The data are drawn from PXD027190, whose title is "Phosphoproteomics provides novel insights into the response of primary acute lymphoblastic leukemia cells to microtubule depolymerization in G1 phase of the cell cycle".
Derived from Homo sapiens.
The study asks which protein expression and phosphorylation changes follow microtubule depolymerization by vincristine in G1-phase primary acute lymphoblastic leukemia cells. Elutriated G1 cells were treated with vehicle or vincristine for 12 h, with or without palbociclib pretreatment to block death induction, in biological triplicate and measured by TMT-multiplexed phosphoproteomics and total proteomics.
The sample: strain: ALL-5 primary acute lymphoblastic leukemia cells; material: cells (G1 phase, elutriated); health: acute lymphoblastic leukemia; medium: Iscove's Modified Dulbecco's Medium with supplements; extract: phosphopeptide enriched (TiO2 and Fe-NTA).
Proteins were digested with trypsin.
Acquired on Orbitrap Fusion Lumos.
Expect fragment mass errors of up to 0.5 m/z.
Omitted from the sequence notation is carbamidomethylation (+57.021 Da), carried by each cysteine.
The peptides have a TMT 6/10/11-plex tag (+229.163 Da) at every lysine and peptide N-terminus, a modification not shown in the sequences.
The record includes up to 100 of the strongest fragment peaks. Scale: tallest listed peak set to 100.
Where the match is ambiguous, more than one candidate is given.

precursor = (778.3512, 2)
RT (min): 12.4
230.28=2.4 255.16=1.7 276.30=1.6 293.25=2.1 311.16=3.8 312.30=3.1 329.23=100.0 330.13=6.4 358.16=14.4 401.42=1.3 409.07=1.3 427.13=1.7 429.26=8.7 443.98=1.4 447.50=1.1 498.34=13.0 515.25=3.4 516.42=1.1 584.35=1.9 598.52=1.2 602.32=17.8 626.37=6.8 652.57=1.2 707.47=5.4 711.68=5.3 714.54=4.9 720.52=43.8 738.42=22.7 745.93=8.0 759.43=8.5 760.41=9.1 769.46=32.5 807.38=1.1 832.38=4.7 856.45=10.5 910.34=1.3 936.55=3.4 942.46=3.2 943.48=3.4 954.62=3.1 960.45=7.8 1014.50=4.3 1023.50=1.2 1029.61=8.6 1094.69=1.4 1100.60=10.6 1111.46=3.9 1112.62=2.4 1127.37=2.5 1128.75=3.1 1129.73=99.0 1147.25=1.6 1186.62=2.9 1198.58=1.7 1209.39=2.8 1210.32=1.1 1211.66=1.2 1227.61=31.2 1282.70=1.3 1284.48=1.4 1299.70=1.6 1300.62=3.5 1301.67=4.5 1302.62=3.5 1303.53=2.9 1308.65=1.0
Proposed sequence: QAS[Phospho]QTESADGPR
How sure: 0.99
PTMs: phosphorylation on S3
Molecular formula: C56[13C]4H100N18[15N]O27P
Calculated mass: 1554.6878 Da
Mass error: +0.0 ppm
Bonds covered: 7 of 11
Protein's organism: Homo sapiens
Observed mass: 1554.688 Da
Order not shown by the fragments: T5-E6, A8-D9, G10-R12
Interpreted peaks: 311.16 -> y3-H2O, 329.23 -> y3, 358.16 -> b1, 429.26 -> b2, 498.34 -> b3-H3PO4, 515.25 -> y5, 516.42 -> y5 iso1, 602.32 -> y6, 626.37 -> b4-H3PO4, 769.46 -> precursor-H2O^2, 807.38 -> b5-H2O, 832.38 -> y8, 856.45 -> b6-H3PO4, 936.55 -> b6-H2O, 942.46 -> y9-H2O, 943.48 -> b7-H3PO4, 954.62 -> b6, 960.45 -> y9, 1014.50 -> b8-H3PO4, 1029.61 -> y10-H3PO4, 1100.60 -> y11-H3PO4, 1127.37 -> y10, 1129.73 -> b9-H3PO4, 1186.62 -> b10-H3PO4, 1209.39 -> b9-H2O, 1210.32 -> b9-H2O iso1, 1227.61 -> b9